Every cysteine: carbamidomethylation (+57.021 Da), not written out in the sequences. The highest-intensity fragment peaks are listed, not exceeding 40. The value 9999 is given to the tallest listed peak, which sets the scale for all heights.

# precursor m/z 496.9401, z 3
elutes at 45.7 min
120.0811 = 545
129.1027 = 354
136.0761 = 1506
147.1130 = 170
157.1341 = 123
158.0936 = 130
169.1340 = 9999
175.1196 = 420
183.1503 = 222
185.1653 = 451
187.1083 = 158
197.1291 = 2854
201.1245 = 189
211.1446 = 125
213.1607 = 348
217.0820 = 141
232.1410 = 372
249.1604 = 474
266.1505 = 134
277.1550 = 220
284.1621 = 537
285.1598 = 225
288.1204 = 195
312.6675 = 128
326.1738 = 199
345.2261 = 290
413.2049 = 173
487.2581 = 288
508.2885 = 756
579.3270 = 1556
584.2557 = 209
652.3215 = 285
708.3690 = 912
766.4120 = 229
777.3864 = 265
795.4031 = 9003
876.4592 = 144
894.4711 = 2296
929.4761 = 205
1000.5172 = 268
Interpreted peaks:
147.1130 → y1 +K
766.4120 → y6
929.4761 → y7 +Y
1000.5172 → y8 +A
277.1550 → b2 +YL
129.1027 → y1-H2O
249.1604 → a2
120.0811 → immonium F
136.0761 → immonium Y
Proposed peptide: YLVLAYFENTKK
Conf.: 90%
Calculated mass: 1487.8024 Da | Matched intensity: 11% | Backbone bonds with an ion: 5 of 11 | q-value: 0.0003 | Stretches of unproven order: Y1-L2, V3-L4, F7-K11

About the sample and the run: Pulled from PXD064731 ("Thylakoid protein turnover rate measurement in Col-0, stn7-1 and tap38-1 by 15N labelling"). The sample was sourced from Arabidopsis thaliana. Recorded for this sample: strain: Col-0; genotype: wild type; treatment: 15N metabolic labelling. enzyme=trypsin. The fragmentation method was HCD, and the measurements were made on Orbitrap Exploris 240.